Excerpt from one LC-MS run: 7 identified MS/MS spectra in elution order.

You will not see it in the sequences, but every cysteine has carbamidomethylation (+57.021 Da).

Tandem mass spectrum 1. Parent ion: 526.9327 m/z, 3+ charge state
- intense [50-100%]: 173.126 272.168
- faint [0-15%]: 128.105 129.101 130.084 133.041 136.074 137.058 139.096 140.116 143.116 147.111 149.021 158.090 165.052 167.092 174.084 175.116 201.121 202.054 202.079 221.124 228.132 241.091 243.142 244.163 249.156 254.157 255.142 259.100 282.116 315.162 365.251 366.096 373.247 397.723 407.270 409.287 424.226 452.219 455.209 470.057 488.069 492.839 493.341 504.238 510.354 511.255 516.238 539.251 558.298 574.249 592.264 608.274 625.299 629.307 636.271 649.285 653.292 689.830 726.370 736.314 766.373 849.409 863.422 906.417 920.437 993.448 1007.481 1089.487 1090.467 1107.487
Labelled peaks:
175.116 → y1 +R
272.168 → y2 +P
516.238 → y4 +ED
726.370 → y6 +PI
863.422 → y7 +H
920.437 → y8 +G
1007.481 → y9 +S
504.238 → y9++
689.830 → y13++
201.121 → b2 +SI
315.162 → b3 +N
158.090 → y1-NH3
254.157 → y2-H2O
255.142 → y2-NH3
452.219 → y8-NH3++
173.126 → a2
174.084 → internal-NS-CO
202.079 → internal-NS
228.132 → internal-IN
241.091 → internal-NSG-H2O
259.100 → internal-NSG
282.116 → internal-SGH
455.209 → internal-PIED
Assignment: SINSGISGHPIEDPR - very strong, 99%
Monoisotopic mass: 1577.7798 Da
Backbone bonds with an ion: 9 of 14
Order taken from the database: S1-I2, S4-I6, P10-I11, E12-D13

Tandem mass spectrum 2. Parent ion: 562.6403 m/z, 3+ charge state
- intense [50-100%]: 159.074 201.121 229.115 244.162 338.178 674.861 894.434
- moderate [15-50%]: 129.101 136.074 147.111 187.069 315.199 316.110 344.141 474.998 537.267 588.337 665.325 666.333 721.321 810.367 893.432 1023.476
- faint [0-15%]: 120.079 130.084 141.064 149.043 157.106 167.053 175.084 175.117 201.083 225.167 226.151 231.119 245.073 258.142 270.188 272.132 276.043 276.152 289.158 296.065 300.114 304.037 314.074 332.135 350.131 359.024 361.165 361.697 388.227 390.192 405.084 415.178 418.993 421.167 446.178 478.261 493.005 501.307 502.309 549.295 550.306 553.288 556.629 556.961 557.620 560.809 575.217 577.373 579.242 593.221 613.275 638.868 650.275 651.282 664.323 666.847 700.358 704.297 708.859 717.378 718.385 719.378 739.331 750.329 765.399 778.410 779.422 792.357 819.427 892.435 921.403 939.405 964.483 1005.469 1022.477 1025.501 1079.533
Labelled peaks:
175.117 → y1 +R
338.178 → y2 +Y
361.697 → y5++ +RID
894.434 → y7 +GD
708.859 → y12++
765.399 → y13++ +L
270.188 → b2 +RL
577.373 → b5 +PPI
560.809 → b10++
674.861 → b12++ +ID
157.106 → y1-H2O
388.227 → b7-NH3++
556.629 → prec-H2O+++
556.961 → prec-NH3+++
136.074 → immonium Y
Assignment: RLPPIQSGDRIDYR - very strong, 98%
Monoisotopic mass: 1684.9009 Da
Backbone bonds with an ion: 8 of 13
Order taken from the database: P3-I5, Q6-S7, G8-D9, I11-D12

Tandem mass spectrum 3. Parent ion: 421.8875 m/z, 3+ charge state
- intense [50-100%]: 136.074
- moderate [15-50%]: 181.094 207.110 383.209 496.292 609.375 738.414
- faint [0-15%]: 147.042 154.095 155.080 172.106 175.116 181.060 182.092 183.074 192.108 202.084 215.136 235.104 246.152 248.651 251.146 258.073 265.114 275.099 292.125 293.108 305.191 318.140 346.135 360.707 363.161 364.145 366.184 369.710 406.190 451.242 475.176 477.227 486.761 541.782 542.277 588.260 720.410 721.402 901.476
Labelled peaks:
175.116 → y1 +R
246.152 → y2 +A
383.209 → y3 +H
192.108 → y3++
496.292 → y4 +I
248.651 → y4++
609.375 → y5 +L
305.191 → y5++
738.414 → y6 +E
369.710 → y6++
901.476 → y7 +Y
451.242 → y7++
486.761 → y8++ +A
292.125 → b2 +YQ
363.161 → b3 +A
366.184 → y3-NH3
720.410 → y6-H2O
360.707 → y6-H2O++
541.782 → y9-H2O++
542.277 → y9-NH3++
275.099 → b2-NH3
346.135 → b3-NH3
207.110 → internal-AY-CO
235.104 → internal-AY
251.146 → internal-IH
265.114 → internal-YE-CO
293.108 → internal-YE
364.145 → internal-AYE
406.190 → internal-YEL
477.227 → internal-AYEL
136.074 → immonium Y
Assignment: YQAYELIHAR - very strong, 99%
Monoisotopic mass: 1262.6408 Da
Backbone bonds with an ion: 8 of 9
Order taken from the database: Y1-Q2

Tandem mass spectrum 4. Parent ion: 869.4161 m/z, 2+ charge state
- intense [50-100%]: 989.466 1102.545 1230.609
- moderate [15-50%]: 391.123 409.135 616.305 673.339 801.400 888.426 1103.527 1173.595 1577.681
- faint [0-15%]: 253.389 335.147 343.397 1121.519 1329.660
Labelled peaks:
335.147 → y2 +CR
673.339 → y6
801.400 → y8 +GA
888.426 → y9 +S
989.466 → y10 +T
1173.595 → y12 +AI
1230.609 → y13 +G
409.135 → b4
391.123 → b4-H2O
Assignment: SSSM[+15.9949]VGAITSGAGPLACR - strong, 90%
Monoisotopic mass: 1736.8186 Da
Backbone bonds with an ion: 8 of 17
Order taken from the database: S1-M4, A7-I8, G11-A12, G13-A16, C17-R18

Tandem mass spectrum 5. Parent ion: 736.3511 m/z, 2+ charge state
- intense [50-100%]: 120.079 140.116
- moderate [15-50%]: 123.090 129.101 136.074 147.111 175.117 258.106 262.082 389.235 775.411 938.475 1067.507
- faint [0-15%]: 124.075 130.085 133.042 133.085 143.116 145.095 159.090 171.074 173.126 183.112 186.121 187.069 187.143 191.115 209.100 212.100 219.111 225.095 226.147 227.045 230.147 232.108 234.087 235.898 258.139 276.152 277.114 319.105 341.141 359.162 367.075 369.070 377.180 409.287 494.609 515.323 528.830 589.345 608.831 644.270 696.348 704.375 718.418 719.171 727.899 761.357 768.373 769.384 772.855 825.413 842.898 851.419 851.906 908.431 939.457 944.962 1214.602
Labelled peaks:
147.111 → y1 +K
276.152 → y2 +E
389.235 → y3 +L
589.345 → y5 +TV
704.375 → y6 +D
775.411 → y7 +A
938.475 → y8 +Y
1067.507 → y9 +E
187.069 → b2 +AD
258.106 → b3 +A
129.101 → y1-H2O
130.085 → y1-NH3
258.139 → y2-H2O
120.079 → immonium F
136.074 → immonium Y
Assignment: ADAFEYADTVLEK - very strong, 99%
Monoisotopic mass: 1470.6878 Da
Backbone bonds with an ion: 10 of 12
Order taken from the database: A1-D2, T9-V10

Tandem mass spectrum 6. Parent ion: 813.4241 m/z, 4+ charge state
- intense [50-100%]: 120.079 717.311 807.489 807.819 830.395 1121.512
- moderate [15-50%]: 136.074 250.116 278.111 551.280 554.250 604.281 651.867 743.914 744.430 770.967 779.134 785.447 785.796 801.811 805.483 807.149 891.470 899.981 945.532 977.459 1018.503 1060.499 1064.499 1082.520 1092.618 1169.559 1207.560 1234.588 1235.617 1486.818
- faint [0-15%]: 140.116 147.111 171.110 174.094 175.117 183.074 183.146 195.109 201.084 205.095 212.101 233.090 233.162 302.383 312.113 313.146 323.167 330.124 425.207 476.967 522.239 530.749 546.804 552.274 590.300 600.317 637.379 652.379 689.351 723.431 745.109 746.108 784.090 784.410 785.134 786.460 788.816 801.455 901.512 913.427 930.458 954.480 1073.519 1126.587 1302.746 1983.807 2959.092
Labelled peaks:
147.111 → y1 +K
945.532 → y10
546.804 → y11++ +F
1302.746 → y13 +PI
651.867 → y13++
1486.818 → y15 +PS
743.914 → y15++
899.981 → y18++ +PNT
600.317 → y18+++
1126.587 → y22++
201.084 → b2 +EA
330.124 → b3 +E
891.470 → y18-NH3++
183.074 → b2-H2O
312.113 → b3-H2O
1207.560 → b12-NH3
313.146 → internal-PNT
323.167 → internal-PPQ
120.079 → immonium F
Assignment: EAEAPVGFTPPQLDPNTPSPIFGGSTGGLLRK - strong, 90%
Monoisotopic mass: 3249.6670 Da
Backbone bonds with an ion: 9 of 31
Order taken from the database: E1-A2, A4-P10, P11-D14, P15-T17, P18-S19, P20-I21, G23-R31

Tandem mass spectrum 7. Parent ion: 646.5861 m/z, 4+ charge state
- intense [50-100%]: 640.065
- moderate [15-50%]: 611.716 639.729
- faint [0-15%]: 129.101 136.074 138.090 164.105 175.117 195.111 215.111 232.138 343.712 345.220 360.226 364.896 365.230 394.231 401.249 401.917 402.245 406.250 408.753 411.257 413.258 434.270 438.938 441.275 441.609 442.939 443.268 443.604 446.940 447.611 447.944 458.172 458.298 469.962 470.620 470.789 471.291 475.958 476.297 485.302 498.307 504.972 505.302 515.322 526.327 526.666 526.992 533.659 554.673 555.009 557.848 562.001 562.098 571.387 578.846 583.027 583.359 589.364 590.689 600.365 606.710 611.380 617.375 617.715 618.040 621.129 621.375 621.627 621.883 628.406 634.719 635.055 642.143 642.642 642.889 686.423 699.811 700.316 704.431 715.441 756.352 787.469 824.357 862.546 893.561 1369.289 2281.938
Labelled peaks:
175.117 → y1 +R
232.138 → y2 +G
345.220 → y3 +L
458.298 → y4 +I
571.387 → y5 +L
686.423 → y6 +D
343.712 → y6++
787.469 → y7 +T
394.231 → y7++
824.357 → b8
699.811 → b12++
756.352 → b13++ +I
215.111 → y2-NH3
441.275 → y4-NH3
136.074 → immonium Y
700.316 → b12++ iso1
Assignment: AADHVNTDKPWYIVDATDLILGR - strong, 90%
Monoisotopic mass: 2582.3129 Da
Backbone bonds with an ion: 10 of 22
Order taken from the database: A1-D8, K9-Y12, V14-A16

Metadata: The study identifies Nicotiana benthamiana proteins that bind RNA fragments or signal sequences involved in selective small-RNA accumulation. RNA baits were used to trap interacting proteins, which were then identified by LC-MS/MS. Sample details: organism: Nicotiana benthamiana. Digested with trypsin. For these measurements the instrument was Orbitrap Exploris 480 and fragmentation was done by HCD.